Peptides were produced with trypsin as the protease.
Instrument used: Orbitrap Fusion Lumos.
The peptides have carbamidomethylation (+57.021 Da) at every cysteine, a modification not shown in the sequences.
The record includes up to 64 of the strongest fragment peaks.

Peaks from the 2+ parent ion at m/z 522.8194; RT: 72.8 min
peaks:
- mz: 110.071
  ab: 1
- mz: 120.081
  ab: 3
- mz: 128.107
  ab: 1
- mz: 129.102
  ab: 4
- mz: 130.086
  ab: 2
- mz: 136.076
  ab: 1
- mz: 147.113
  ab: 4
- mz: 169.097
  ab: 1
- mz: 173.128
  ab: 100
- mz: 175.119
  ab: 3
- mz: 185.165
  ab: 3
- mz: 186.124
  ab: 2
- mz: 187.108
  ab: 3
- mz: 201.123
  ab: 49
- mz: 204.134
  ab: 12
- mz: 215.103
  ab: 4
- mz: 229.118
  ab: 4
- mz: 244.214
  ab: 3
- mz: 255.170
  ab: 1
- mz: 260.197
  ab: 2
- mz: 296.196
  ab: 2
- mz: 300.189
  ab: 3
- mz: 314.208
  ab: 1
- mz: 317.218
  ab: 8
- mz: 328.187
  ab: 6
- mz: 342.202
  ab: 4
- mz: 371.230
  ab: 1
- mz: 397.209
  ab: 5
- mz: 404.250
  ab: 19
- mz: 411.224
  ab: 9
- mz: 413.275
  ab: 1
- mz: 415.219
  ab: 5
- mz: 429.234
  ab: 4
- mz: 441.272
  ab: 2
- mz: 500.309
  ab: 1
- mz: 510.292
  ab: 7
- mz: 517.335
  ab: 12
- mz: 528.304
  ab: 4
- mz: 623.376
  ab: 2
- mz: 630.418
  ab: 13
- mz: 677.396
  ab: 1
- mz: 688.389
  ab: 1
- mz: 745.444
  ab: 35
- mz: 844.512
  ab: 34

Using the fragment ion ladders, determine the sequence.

The precursor has m/z 522.8194 and charge 2+, which gives a neutral mass of 1043.624 Da.

Reading from the C-terminal end, the y series starts at water plus a proton (19.018):
y1 147.113: +128.095 = K
y2 204.134: +57.021 = G
y3 317.218: +113.084 = L/I
y4 404.250: +87.032 = S
y5 517.335: +113.085 = L/I
y6 630.418: +113.083 = L/I
y7 745.444: +115.026 = D
y8 844.512: +99.068 = V
Interval from the last y ion to the full peptide (MH+): 200.12 = a gap consistent with L/I + S, or T + V

For the b series, read from the N-terminus and start from a proton (1.007):
b2 201.123: +200.116 = a gap consistent with L/I + S, or T + V
b3 300.189: +99.066 = V
b4 415.219: +115.030 = D
b5 528.304: +113.085 = L/I

From these steps alone: (200.116 Da)VDLLSLGK. Each L may be isoleucine.

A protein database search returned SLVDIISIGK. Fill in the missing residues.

- SL: calculated 200.116, observed 200.116
The peptide's calculated mass is 1043.623 Da.

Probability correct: 0.99
Ion assignments: a2+ at 173.128 | b2+ at 201.123 | y7+ at 745.444 | y8+ at 844.512 | y4+ at 404.250 | y6+ at 630.418 | y5+ at 517.335 | y2+ at 204.134 | y3+ at 317.218 | b5-H2O+ at 510.292 | int. LVD at 328.187 | b4-H2O+ at 397.209 | b4+ at 415.219 | b5+ at 528.304 | int. DI at 229.118 | int. DIIS at 429.234 | y1+ at 147.113 | int. VD at 215.103 | int. DII at 342.202 | y1-H2O+ at 129.102 | b3+ at 300.189 | y2-NH3+ at 187.108 | int. IIS-H2O at 296.196 | int. LVDI at 441.272 | b6-H2O+ at 623.376 | y2-H2O+ at 186.124 | y1-NH3+ at 130.086 | int. IIS at 314.208 | y5-NH3+ at 500.309 | int. ISIG at 371.230